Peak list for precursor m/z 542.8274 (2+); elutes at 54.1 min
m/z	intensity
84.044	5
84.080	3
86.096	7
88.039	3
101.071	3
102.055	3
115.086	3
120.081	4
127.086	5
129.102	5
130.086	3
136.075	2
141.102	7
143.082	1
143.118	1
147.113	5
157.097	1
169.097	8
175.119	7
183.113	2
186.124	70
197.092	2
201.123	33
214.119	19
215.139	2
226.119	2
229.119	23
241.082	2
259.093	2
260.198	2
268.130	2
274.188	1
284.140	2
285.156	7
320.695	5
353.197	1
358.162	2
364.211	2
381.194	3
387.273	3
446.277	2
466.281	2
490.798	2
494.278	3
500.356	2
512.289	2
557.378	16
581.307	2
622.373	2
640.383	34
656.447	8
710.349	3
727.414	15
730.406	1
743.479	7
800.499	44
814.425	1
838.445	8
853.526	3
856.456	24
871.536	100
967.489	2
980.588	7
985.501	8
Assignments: 175.119 is y1 | 274.188 is y2 | 387.273 is y3 | 500.356 is y4 | 557.378 is y5 | 656.447 is y6 | 743.479 is y7 | 800.499 is y8 | 871.536 is y9 | 214.119 is b2 | 285.156 is b3 | 853.526 is y9-18 | 197.092 is b2-17 | 268.130 is b3-17 | 186.124 is a2 | 129.102 is internal VG-28 | 157.097 is internal VG | 86.096 is imm L/I
Best hit: NVAGSVGIIVR
Reliability: secure
Modifications: none
Precursor error: +0.2 ppm
Explained intensity: 54%
Bond coverage: 9 of 10
Protein match: PPIase cyclophilin-type domain-containing protein (KIW84_041491, A0A9D4XD10)
Location: 198-208
Taxon: Pisum sativum
Neutral mass: 1083.640 Da
Probably co-isolated: VEESPPWIK/2 at m/z 542.79, with 147.113 is y1 | 229.119 is b2 | 260.198 is y2 | 358.162 is b3 | 446.277 is y3 | 640.383 is y5 | 727.414 is y6 | 856.456 is y7 | 985.501 is y8

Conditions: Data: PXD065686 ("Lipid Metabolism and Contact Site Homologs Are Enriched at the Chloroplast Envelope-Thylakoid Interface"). In terms of species, the sample is from Lathyrus oleraceus. Enzyme used for proteolysis: trypsin. Spectra from Orbitrap Eclipse.